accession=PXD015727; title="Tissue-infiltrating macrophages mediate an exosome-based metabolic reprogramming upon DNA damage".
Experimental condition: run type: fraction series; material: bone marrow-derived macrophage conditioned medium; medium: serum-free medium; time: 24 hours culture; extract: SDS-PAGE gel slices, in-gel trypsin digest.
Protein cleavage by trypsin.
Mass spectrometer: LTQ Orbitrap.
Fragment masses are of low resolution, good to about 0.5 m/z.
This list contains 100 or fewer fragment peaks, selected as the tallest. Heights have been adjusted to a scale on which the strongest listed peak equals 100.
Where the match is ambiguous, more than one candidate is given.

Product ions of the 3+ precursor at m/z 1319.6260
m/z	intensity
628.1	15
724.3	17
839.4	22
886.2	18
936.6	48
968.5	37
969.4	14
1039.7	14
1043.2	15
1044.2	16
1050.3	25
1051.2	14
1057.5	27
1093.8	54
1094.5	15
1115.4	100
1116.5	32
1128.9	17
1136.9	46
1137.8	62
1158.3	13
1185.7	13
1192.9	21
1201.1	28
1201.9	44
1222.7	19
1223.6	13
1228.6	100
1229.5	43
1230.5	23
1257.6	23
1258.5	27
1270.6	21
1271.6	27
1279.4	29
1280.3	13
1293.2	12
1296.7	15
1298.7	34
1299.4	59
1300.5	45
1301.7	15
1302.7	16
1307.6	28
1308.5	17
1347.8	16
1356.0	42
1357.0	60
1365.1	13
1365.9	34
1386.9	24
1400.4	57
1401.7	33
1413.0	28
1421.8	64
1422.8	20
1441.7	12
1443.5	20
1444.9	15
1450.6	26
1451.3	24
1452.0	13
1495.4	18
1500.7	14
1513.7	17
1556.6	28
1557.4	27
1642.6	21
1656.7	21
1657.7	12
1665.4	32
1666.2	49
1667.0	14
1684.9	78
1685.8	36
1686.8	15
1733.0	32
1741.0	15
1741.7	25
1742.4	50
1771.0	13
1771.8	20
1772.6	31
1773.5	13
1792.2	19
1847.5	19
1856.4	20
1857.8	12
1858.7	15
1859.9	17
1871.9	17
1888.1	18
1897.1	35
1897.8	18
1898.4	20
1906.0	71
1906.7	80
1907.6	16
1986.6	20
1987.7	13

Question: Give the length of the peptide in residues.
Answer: Its length is 34 residues.

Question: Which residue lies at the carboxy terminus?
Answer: Residue: lysine (K).

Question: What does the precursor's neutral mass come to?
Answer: The expression (m/z − 1.00728) × 3 evaluates to 3955.856 Da.

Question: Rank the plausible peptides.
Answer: WVQTLSDQVQEELQSSQVTQELTALM(+15.99)EDTM(+15.99)TEVK (prob. 0.99)

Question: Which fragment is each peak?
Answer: 724.3 -> y6 | 839.4 -> y7 | 886.2 -> y15(2+) | 936.6 -> y16(2+) | 968.5 -> y8 | 969.4 -> y8+i | 1050.3 -> y18(2+) | 1057.5 -> b9 | 1093.8 -> y19(2+) | 1094.5 -> b19(2+) | 1115.4 -> y9 | 1116.5 -> y9+i | 1136.9 -> y20(2+) | 1158.3 -> b20(2+) | 1185.7 -> b10 | 1201.1 -> y21(2+) | 1222.7 -> b21(2+) | 1228.6 -> y10 | 1229.5 -> y10+i | 1257.6 -> y22(2+) | 1279.4 -> b22(2+) | 1296.7 -> b11-H2O | 1299.4 -> y11 | 1300.5 -> y11+i | 1365.1 -> b24(2+) | 1386.9 -> y24(2+) | 1421.8 -> b25(2+) | 1450.6 -> y25(2+) | 1495.4 -> b26(2+) | 1500.7 -> y26(2+) | 1513.7 -> y13 | 1642.6 -> y14 | 1665.4 -> y29(2+) | 1684.9 -> b14 | 1685.8 -> b14+i | 1771.0 -> y15 | 1771.8 -> b15 | 1772.6 -> y31(2+) | 1847.5 -> b32-H2O(2+) | 1856.4 -> b32(2+) | 1871.9 -> y16 | 1897.1 -> b33-H2O(2+) | 1906.0 -> b33(2+)